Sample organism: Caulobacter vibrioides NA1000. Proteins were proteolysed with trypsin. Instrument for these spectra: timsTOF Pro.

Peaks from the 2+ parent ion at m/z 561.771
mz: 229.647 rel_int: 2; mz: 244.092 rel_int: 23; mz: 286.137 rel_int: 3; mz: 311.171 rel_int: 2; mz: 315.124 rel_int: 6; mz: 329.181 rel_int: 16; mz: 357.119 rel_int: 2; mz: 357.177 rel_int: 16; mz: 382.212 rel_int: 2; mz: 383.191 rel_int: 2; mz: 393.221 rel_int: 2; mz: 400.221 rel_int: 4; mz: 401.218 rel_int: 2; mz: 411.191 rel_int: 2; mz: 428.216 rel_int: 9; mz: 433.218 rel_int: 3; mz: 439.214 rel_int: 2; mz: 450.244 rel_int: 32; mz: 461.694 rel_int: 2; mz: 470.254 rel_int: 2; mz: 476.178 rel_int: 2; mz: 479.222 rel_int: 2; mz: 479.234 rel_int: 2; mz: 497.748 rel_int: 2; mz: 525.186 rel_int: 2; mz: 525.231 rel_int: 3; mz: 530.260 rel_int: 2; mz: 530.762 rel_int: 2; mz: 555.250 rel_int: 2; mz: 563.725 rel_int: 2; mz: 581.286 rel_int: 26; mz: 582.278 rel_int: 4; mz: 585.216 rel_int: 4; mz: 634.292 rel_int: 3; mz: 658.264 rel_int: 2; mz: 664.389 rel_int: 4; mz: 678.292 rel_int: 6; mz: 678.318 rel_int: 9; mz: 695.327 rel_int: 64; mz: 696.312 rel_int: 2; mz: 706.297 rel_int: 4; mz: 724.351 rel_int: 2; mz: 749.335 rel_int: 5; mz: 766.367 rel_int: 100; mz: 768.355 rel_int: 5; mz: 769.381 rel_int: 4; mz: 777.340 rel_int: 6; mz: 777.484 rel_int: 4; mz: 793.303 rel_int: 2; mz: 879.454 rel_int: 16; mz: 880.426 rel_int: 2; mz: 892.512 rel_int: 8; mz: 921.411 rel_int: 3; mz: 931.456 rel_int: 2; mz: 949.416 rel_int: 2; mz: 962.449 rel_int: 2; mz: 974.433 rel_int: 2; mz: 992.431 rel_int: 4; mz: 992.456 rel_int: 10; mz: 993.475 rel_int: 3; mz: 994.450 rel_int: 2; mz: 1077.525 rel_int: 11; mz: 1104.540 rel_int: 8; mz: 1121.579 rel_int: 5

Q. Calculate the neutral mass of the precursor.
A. Applying (m/z − 1.00728) × 2 yields 1121.527 Da.

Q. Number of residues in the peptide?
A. It has 11 residues.

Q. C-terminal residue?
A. Arginine, written R.

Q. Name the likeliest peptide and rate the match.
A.
#1 AGDIANMGFAR (near certain)

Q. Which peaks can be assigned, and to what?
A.
244.092 → b3
286.137 → internal GDI
329.181 → a4
357.177 → b4
393.221 → y3
400.221 → a5
428.216 → b5
433.218 → y4-NH3
450.244 → y4
497.748 → y9 2+
525.231 → b6-NH3
581.286 → y5
678.292 → y6-NH3
695.327 → y6
749.335 → y7-NH3
766.367 → y7
879.454 → y8

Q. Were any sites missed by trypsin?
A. Missed cleavages: none.

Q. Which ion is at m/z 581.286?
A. The peak at m/z 581.286 is the ion y5, which here means the last 5 residues (MGFAR), charge 1+.

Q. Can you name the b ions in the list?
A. b3, b4 and b5.

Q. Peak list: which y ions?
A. y3, y4, y5, y6, y7, y8 and y9.